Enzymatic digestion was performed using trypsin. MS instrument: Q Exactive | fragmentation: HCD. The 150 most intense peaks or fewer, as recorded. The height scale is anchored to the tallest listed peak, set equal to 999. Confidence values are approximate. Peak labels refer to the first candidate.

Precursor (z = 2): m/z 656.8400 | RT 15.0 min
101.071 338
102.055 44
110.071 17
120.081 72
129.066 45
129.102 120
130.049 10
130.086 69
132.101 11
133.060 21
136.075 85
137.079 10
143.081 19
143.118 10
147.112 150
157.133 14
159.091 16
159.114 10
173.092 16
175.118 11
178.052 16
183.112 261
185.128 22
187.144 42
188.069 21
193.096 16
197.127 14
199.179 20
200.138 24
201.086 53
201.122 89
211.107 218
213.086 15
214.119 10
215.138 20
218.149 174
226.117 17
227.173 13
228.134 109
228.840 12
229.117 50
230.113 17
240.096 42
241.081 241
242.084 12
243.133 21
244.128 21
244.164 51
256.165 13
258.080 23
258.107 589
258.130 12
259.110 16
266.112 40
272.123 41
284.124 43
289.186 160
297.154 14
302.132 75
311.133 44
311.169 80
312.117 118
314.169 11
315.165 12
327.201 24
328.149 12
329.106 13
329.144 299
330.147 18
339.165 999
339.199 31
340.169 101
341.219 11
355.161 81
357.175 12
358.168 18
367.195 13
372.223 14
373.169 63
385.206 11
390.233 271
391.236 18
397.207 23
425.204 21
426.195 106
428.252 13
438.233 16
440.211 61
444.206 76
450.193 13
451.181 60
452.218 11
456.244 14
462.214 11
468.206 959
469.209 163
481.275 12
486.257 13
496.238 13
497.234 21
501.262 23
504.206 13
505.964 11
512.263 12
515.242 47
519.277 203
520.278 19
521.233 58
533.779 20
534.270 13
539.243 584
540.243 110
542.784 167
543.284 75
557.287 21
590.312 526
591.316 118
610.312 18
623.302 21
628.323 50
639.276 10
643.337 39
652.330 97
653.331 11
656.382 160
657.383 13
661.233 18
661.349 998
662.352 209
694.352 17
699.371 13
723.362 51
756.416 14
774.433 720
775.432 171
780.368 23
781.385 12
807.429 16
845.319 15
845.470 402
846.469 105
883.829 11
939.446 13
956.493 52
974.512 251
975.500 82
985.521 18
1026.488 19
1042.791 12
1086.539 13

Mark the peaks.
101.071 Imm-Q, 102.055 Imm-E, 129.102 y1-18, 130.086 y1-17, 143.081 internal AA, 147.112 y1, 157.133 internal AL-28, 173.092 internal TA, 183.112 a2, 185.128 internal AL, 193.096 b2-18, 200.138 y2-18, 201.086 internal EA, 201.122 y2-17, 211.107 b2, 218.149 y2, 226.117 internal TAA-18, 228.134 internal VQ, 230.113 internal QE-28, 240.096 internal QE-18, 244.128 internal TAA, 256.165 internal ALA, 258.107 internal QE, 259.110 internal QE 13C, 272.123 internal AAE, 284.124 internal AET-18, 289.186 y3, 302.132 internal AET, 311.133 internal QEA-18, 311.169 a3, 314.169 internal EAL, 327.201 internal ALAA, 329.144 internal QEA, 330.147 internal QEA 13C, 339.165 b3, 340.169 b3 13C, 357.175 internal VQE, 372.223 y4-18, 373.169 internal AAET, 385.206 internal EALA, 390.233 y4, 391.236 y4 13C, 440.211 a4, 450.193 b4-18, 451.181 b4-17, 468.206 b4, 469.209 b4 13C, 501.262 y5-18, 519.277 y5, 520.278 y5 13C, 521.233 b5-18, 539.243 b5, 540.243 b5 13C, 542.784 y11-18^2, 543.284 y11-18^2 13C, 590.312 y6, 591.316 y6 13C, 643.337 y7-18, 652.330 b6, 653.331 b6 13C, 661.349 y7, 662.352 y7 13C, 723.362 b7, 756.416 y8-18, 774.433 y8, 775.432 y8 13C, 845.470 y9, 846.469 y9 13C, 956.493 y10-18, 974.512 y10

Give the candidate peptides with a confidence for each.
(pyro)-QVQEALAAETAAK
P(correct): 99%

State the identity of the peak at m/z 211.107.
Peak m/z 211.107 -> b2: the first 2 residues (QV), charge 1+.

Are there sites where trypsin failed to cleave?
No site was missed.